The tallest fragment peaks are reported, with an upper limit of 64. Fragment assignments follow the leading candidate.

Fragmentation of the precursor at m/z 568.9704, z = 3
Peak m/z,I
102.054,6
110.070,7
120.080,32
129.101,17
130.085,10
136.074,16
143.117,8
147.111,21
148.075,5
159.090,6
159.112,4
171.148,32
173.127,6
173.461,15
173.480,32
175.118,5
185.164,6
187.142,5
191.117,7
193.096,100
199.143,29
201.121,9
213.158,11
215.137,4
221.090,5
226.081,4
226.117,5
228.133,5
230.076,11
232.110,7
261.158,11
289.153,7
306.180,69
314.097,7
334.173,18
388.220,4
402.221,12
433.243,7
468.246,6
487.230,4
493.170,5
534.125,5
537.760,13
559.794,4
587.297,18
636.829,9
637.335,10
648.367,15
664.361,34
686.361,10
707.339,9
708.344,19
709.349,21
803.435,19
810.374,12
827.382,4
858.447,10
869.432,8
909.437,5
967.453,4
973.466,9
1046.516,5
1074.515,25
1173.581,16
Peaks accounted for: 147.111 = y1; 468.246 = y4; 664.361 = y6; 858.447 = y8; 973.466 = y9; 1074.515 = y10; 537.760 = y10++; 1173.581 = y11; 587.297 = y11++; 636.829 = y12++; 686.361 = y13++; 221.090 = b1; 334.173 = b2; 433.243 = b3; 129.101 = y1-H2O; 130.085 = y1-NH3; 193.096 = a1; 306.180 = a2; 171.148 = int(VV-CO); 173.127 = int(VT-CO); 185.164 = int(IV-CO); 199.143 = int(VV); 201.121 = int(VT); 213.158 = int(IV); 110.070 = imm H; 136.074 = imm Y; 637.335 = y12++ iso1
Top hit: [+57.0215]-YIVVVTDGHPVTGYK
ID confidence: 0.80
Other candidates: none
Observed mass: 1703.889 Da

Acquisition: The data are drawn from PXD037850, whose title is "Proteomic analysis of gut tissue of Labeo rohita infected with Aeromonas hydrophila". Sample origin: Labeo rohita. Enzyme: trypsin. Instrument: Orbitrap Fusion; fragmentation: HCD.